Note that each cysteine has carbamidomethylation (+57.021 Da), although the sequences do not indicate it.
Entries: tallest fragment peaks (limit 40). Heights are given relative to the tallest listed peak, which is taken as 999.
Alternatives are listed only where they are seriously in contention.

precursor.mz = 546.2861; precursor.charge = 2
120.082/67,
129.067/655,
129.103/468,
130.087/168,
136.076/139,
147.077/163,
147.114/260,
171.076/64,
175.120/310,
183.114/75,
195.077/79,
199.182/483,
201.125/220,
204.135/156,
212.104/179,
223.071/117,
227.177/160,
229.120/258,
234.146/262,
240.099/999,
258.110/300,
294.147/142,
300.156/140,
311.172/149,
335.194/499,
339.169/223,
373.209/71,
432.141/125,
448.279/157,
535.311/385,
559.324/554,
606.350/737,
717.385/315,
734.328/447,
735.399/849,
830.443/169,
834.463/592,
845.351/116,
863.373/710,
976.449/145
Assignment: EQVEASLTSK
Certainty: near certain
Mods: none; Chemical formula: C45H78N12O19; Monoisotopic mass: 1090.5506 Da; Precursor error: +6.4 ppm; Bond coverage: 8 of 9
Fragment matches: {"y1-H2O+": 129.103, "y1-NH3+": 130.087, "y1+": 147.114, "int(SL-H2O)": 183.114, "int(SL)": 201.125, "int(VE)": 229.120, "y2+": 234.146, "b2-H2O+": 240.099, "b2+": 258.110, "int(VEA)": 300.156, "y3+": 335.194, "b3-H2O+": 339.169, "int(ASLT)": 373.209, "y4+": 448.279, "y5+": 535.311, "y6+": 606.350, "y7-H2O+": 717.385, "y7+": 735.399, "y8+": 834.463}

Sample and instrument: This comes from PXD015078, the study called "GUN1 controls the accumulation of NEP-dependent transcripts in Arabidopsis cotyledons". The sample originates from Arabidopsis thaliana. Recorded for this sample: strain: Col-0; genotype: wild type; material: seedlings (cotyledons); treatment: lincomycin; time: 6 days after sowing; extract: soluble protein fraction. The peptides come from proteins digested with trypsin. Tandem mass spectra were obtained on Q Exactive.